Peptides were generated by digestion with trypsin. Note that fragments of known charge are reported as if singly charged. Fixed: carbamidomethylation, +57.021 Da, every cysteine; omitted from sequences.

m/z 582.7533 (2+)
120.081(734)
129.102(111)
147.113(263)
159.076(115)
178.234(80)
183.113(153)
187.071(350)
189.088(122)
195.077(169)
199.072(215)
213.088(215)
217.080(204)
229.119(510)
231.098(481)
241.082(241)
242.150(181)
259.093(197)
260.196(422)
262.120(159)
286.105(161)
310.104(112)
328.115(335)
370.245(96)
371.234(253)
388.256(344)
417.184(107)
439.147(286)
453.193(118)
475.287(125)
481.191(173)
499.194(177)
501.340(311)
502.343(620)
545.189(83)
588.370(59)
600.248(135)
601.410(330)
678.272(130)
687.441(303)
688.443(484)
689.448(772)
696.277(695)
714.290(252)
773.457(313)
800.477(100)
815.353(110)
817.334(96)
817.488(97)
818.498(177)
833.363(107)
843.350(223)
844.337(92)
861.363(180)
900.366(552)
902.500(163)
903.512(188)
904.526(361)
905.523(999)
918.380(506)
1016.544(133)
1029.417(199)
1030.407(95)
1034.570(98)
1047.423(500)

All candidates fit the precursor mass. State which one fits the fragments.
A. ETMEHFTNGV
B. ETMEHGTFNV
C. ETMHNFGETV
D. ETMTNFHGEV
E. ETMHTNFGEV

E
Matching the b and y ions to the spectrum gives 2 for A, 2 for B, 4 for C, 4 for D and 7 for E.

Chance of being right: 99%
Interpreted peaks:
* 120.081 = Imm-F
* 213.088 = b2-18
* 229.119 = y2-18
* 231.098 = b2
* 481.191 = b4-18
* 499.194 = b4
* 600.248 = b5
* 696.277 = b6-18
* 714.290 = b6
* 833.363 = a7
* 843.350 = b7-18
* 844.337 = b7-17
* 861.363 = b7
* 900.366 = b8-18
* 918.380 = b8
* 1029.417 = b9-18
* 1047.423 = b9